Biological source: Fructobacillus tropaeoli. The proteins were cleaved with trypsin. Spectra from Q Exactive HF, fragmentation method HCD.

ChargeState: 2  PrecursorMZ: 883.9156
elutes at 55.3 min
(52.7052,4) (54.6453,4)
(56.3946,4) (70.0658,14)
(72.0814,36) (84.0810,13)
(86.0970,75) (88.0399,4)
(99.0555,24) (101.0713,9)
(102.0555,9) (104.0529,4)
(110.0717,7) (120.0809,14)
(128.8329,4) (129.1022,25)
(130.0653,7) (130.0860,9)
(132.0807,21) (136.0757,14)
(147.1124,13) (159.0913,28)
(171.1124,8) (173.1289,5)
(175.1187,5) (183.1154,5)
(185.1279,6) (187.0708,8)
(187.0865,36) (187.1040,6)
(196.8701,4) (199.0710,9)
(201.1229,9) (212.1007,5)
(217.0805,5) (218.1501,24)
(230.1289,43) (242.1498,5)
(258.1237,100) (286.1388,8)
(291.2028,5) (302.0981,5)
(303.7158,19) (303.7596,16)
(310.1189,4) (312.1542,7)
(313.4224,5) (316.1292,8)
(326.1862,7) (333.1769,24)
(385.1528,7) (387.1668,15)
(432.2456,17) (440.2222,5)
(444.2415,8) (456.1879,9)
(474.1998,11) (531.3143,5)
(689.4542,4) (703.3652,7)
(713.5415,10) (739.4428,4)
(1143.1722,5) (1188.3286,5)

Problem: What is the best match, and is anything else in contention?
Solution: AWESLSFNEGDVVDAK 0.99

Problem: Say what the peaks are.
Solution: {"72.0814": "Imm-V", "84.0810": "Imm-K-NH3", "86.0970": "Imm-L/I", "88.0399": "Imm-D", "102.0555": "Imm-E", "120.0809": "Imm-F", "129.1022": "y1-H2O", "130.0860": "y1-NH3", "147.1124": "y1", "159.0913": "Imm-W", "187.0708": "internal EG", "199.0710": "internal ES-H2O", "201.1229": "y2-NH3", "217.0805": "internal ES", "218.1501": "y2", "230.1289": "a2", "258.1237": "b2", "286.1388": "internal VDA", "302.0981": "internal EGD", "316.1292": "internal WE", "333.1769": "y3", "387.1668": "b3", "432.2456": "y4", "456.1879": "b4-H2O", "474.1998": "b4", "531.3143": "y5", "703.3652": "y7"}

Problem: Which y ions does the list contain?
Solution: y1, y2, y3, y4, y5 and y7.

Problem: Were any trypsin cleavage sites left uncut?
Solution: Count: 0.

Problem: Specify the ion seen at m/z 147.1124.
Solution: The identity of the m/z 147.1124 peak is y1: the last residue (K), charge 1+.